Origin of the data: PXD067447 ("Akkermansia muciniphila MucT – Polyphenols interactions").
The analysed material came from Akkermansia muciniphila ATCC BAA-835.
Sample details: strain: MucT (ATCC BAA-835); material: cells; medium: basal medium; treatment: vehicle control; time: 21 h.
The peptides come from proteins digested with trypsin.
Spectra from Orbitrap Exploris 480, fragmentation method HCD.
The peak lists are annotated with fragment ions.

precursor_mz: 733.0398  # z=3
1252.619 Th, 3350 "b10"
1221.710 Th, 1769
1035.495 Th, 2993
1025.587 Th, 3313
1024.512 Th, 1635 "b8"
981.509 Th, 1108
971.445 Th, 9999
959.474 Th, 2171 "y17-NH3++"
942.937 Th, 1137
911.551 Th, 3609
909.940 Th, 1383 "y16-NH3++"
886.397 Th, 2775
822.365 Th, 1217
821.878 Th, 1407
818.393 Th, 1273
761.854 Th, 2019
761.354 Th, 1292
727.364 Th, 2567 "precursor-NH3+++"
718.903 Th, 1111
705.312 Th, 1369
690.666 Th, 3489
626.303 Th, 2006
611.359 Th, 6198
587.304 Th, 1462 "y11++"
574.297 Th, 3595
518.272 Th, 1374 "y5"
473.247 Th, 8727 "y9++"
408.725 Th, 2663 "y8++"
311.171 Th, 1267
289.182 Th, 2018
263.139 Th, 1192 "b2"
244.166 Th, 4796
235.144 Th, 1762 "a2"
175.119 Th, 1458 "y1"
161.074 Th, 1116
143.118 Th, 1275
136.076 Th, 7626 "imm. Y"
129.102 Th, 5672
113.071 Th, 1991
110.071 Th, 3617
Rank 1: VYVDRVYEIDEAARSAQGR
Confidence: fairly high, 90%
Calculated monoisotopic mass: 2196.0923 Da
Precursor error: +2.4 ppm
Bonds covered: 6 of 18
Observed mass: 2196.098 Da